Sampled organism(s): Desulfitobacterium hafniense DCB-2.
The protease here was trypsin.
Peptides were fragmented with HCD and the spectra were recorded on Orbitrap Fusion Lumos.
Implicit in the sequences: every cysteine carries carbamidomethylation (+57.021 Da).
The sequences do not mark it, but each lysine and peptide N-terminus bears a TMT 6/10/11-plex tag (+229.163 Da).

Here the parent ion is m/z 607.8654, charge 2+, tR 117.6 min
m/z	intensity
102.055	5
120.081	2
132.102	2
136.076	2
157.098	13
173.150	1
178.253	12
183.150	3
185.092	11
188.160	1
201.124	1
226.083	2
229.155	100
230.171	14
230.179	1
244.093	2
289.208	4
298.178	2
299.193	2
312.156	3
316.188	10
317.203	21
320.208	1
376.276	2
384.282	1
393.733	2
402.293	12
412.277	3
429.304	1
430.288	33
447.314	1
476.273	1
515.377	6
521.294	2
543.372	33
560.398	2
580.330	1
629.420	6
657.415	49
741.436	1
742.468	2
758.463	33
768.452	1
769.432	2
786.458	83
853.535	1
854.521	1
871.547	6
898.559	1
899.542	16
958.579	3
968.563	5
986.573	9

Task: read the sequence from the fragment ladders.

The precursor sits at m/z 607.8654 with charge 2+, so the neutral mass is 1213.716 Da.

y ladder (C-terminus first), start = water + proton (19.018):
y1 132.102: +113.084 = L/I
y2 229.155: +97.053 = P
y3 316.188: +87.033 = S
What remains between the final y ion and the whole peptide (MH+)? 898.54 = an unread stretch

b series from the N-terminal end, starting value H+ (1.007):
b1 317.203: +316.196 = S with the terminal +229.16
b2 430.288: +113.085 = L/I
b3 543.372: +113.084 = L/I
b4 657.415: +114.043 = N
b5 786.458: +129.043 = E
b6 899.542: +113.084 = L/I
b7 986.573: +87.031 = S
From the last b ion up to MH+ less water: 210.14 = a gap (could be L/I + P, in either order)

Peptide matched to the spectrum: SLLNEISPL, computed mass 1213.712 Da. These steps cannot tell L from I.

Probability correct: 99%
Peak annotations: 229.155 = y2; 786.458 = b5; 657.415 = b4; 430.288 = b2; 543.372 = b3; 758.463 = a5; 317.203 = b1; 899.542 = b6; 230.171 = cleaved tag; 157.098 = int SP-CO; 402.293 = a2; 185.092 = int SP; 316.188 = y3; 986.573 = b7; 629.420 = a4; 871.547 = a6; 515.377 = a3; 968.563 = b7-H2O; 102.055 = Imm-E; 289.208 = a1; 958.579 = a7; 412.277 = b2-H2O; 244.093 = int NE; 226.083 = int NE-H2O; 769.432 = b5-NH3; 132.102 = y1; 298.178 = y3-H2O; 201.124 = int IS; 768.452 = b5-H2O